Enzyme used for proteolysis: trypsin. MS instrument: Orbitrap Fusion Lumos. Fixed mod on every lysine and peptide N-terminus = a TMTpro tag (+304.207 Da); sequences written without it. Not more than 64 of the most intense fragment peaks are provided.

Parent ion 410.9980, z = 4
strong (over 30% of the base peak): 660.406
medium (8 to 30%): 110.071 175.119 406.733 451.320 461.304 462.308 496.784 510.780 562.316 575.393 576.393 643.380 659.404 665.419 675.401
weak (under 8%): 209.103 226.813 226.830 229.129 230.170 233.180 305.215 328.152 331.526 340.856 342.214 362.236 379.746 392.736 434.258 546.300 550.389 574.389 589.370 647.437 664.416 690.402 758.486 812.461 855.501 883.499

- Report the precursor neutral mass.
  With 1.00728 as the proton mass, (m/z − 1.00728) × 4 = 1639.963 Da.

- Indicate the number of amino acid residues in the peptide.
  It has 9 residues.

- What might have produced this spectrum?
  - EQIHAHAVK: 0.99

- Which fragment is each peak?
  451.320 -> y1, 110.071 -> H immonium, 510.780 -> b6^2, 406.733 -> b4^2, 562.316 -> b2, 675.401 -> b3, 434.258 -> b1, 550.389 -> y2, 883.499 -> b5, 305.215 -> whole tag, 812.461 -> b4, 340.856 -> b6^3, 758.486 -> y4, 546.300 -> b7^2, 379.746 -> y4^2, 855.501 -> a5